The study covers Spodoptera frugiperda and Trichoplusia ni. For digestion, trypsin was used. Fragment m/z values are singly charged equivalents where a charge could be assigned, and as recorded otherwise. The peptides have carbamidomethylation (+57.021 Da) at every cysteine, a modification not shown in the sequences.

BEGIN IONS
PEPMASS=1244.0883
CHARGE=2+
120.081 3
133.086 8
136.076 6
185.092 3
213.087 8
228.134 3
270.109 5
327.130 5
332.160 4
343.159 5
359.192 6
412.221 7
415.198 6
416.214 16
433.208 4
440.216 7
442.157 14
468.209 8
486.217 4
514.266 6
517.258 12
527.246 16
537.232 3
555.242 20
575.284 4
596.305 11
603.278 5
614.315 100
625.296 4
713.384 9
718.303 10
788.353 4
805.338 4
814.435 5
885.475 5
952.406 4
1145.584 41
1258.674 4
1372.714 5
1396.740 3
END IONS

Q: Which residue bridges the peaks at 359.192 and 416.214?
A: The gap comes to 57.022. The residue that fits is glycine (G), residue mass 57.021.

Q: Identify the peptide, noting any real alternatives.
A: DPDGGLYSFYNIPYATVPTGPDK (prob. 0.99)

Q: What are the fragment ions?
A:
120.081 → imm F
136.076 → imm Y
185.092 → a(2)
213.087 → b(2)
228.134 → NI internal
270.109 → PDG internal
327.130 → PDGG internal
332.160 → PYA internal
343.159 → DGGL internal
359.192 → y(3)
416.214 → y(4)
433.208 → PYAT internal
440.216 → PDGGL internal
442.157 → b(5)
468.209 → PTGPD internal
517.258 → y(5)
527.246 → a(6)
537.232 → b(6)-H2O
555.242 → b(6)
596.305 → y(6)-H2O
603.278 → PDGGLY internal
614.315 → y(6)
713.384 → y(7)
718.303 → b(7)
805.338 → b(8)
814.435 → y(8)
885.475 → y(9)
952.406 → b(9)
1145.584 → y(11)
1258.674 → y(12)
1372.714 → y(13)

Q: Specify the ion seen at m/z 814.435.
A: That peak, m/z 814.435, is y(8): the last 8 residues (TVPTGPDK), charge 1+.

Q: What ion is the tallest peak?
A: It is y(6) at m/z 614.315: the last 6 residues (PTGPDK), charge 1+.

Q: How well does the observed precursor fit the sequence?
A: Calculated m/z 1244.0894 implies an error of -0.9 ppm.

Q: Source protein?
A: SFRICE_028446 (SFRICE_028446, A0A2H1WJ58, Spodoptera frugiperda), residues 37 to 59; it is shared, with other genes numbering 5.